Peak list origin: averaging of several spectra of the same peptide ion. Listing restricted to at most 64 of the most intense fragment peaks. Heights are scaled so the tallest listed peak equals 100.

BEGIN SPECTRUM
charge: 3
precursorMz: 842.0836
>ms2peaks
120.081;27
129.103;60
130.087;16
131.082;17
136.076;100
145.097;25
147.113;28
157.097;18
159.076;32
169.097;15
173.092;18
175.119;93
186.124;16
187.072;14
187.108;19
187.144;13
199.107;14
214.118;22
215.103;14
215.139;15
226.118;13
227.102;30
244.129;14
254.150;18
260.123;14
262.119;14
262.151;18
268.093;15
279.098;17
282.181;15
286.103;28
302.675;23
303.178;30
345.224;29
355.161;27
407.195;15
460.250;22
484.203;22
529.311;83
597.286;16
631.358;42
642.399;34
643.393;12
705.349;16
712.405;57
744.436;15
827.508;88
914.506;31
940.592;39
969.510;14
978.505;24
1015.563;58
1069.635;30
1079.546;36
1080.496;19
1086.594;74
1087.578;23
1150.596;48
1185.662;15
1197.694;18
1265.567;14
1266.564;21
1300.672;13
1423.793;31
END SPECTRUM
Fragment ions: y1 +R (175.119), y2 +Q (303.178), y5 +SQL (631.358), y6 +I (744.436), y8 +SM[+15.9949] (978.505), y9 +T (1079.546), y10 +A (1150.596), y8-CH4SO (914.506), y9-CH4SO (1015.563), y10-CH4SO (1086.594), y11-CH4SO (1185.662), y12-CH4SO (1300.672), ATS internal (260.123), imm F (120.081), imm Y (136.076)
Best candidate: QFGHSQRVGYDVATSM[+15.9949]ISQLQR
Match confidence: fairly confident, 90%
Modified residues: oxidation on M16
Chemical formula: C107H170N34O35S
Bonds covered: 7 of 21
Protein: N-acetylmuramoyl-L-alanine amidase AmiB (amiB, P26365)
Protein positions: 333-354
Organism: Escherichia coli

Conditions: The sample material stems from Escherichia coli. Peptide fragmentation: HCD.